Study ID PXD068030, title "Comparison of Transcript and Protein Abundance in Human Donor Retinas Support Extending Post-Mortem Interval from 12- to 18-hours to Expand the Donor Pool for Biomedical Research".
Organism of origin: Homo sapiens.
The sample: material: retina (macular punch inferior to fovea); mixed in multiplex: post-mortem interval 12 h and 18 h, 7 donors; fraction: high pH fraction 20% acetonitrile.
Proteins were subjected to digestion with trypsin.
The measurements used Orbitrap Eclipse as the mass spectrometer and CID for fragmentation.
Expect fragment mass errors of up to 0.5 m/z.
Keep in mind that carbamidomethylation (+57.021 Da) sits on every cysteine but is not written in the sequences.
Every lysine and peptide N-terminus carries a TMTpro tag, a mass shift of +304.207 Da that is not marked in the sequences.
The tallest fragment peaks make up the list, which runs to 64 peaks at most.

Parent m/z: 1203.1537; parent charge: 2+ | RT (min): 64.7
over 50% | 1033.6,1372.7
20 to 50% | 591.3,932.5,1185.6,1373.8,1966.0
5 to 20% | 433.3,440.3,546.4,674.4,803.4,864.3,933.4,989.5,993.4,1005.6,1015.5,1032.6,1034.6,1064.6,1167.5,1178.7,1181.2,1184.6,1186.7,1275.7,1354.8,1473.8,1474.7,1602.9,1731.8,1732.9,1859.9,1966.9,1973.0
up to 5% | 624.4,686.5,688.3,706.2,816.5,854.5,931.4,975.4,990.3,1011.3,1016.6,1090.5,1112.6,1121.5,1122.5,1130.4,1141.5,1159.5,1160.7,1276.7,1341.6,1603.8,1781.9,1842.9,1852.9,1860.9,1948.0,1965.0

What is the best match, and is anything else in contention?
QLQEETPPGGPLTEALPPAR - near certain

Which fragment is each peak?
ion	m/z
b1+	433.3
y4+	440.3
b2+	546.4
y6+	624.4
b3+	674.4
b4+	803.4
y8+	854.5
b5+	932.5
b5+ isotope	933.4
a6+	1005.6
b6-H2O+	1015.5
b6+	1033.6
b6+ isotope	1034.6
y10+	1064.6
b7-H2O+	1112.6
y11+	1121.5
y11+ isotope	1122.5
y12+	1178.7
y13+	1275.7
y13+ isotope	1276.7
b10+	1341.6
y14-H2O+	1354.8
y14+	1372.7
y14+ isotope	1373.8
y15+	1473.8
y15+ isotope	1474.7
y16+	1602.9
y16+ isotope	1603.8
y17+	1731.8
y17+ isotope	1732.9
b14+	1781.9
y18-NH3+	1842.9
b15+	1852.9
y18+	1859.9
y18+ isotope	1860.9
b16-H2O+	1948.0
b16+	1966.0
b16+ isotope	1966.9
y19+	1973.0

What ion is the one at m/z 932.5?
m/z 932.5 is b5+: the first 5 residues (QLQEE), charge 1+.

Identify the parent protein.
NADH dehydrogenase [ubiquinone] 1 beta subcomplex subunit 9 (NDUFB9, Q9Y6M9), residues 139 to 158.

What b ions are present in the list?
b1, b2, b3, b4, b5, b6, b10, b14, b15 and b16.